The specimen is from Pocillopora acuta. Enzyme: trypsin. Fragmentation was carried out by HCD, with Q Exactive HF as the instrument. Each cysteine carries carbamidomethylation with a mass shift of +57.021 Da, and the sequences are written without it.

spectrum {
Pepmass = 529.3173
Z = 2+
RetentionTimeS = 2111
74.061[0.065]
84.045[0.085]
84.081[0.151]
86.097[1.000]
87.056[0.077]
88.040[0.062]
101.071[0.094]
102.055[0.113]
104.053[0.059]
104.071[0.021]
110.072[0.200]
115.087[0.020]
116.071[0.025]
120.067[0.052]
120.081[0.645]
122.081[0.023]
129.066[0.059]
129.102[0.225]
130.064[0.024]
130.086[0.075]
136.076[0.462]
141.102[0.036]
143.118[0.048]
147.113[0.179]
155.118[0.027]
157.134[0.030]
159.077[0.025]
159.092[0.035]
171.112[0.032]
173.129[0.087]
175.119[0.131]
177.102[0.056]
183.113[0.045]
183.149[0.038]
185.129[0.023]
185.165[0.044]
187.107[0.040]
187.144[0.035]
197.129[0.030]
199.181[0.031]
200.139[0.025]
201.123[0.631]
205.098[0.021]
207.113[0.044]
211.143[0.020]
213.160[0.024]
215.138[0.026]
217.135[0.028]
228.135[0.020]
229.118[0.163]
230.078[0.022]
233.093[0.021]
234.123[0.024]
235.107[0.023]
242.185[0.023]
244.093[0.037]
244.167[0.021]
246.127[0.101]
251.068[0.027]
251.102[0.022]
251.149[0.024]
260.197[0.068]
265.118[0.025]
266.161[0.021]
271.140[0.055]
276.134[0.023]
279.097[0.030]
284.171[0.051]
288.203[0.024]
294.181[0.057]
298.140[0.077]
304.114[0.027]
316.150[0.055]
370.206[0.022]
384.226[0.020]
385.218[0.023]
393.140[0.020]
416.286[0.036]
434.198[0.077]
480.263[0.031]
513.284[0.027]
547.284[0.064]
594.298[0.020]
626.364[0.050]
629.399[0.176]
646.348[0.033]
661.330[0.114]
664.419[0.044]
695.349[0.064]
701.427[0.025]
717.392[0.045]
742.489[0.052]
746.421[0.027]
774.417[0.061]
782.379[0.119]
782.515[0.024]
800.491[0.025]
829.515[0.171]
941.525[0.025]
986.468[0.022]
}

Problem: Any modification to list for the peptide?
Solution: Nope.

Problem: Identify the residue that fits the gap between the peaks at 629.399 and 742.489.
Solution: It works out to 113.090, which fits leucine or isoleucine (L/I) (residue mass 113.084).

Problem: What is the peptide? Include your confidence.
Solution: {"DLSIVNGVIK": "firm"}

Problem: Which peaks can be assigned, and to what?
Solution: Imm-K-NH3 (84.081) | Imm-L/I (86.097) | Imm-N (87.056) | a1 (88.040) | y1-H2O (129.102) | y1-NH3 (130.086) | y1 (147.113) | a2 (201.123) | b2 (229.118) | y2-H2O (242.185) | y2 (260.197) | int. VNG (271.140) | b3-H2O (298.140) | b3 (316.150) | int. VNGV (370.206) | int. IVNG (384.226) | y4 (416.286) | y6 (629.399) | y7 (742.489) | y8 (829.515)
Apparently also in the isolation window: IRDQLPFAVIGSDR (3+, m/z 529.63): y1 (175.119) | b3 (385.218) | y4 (434.198) | y5 (547.284) | b5 (626.364) | y6 (646.348) | y7 (717.392) | b8 (941.525)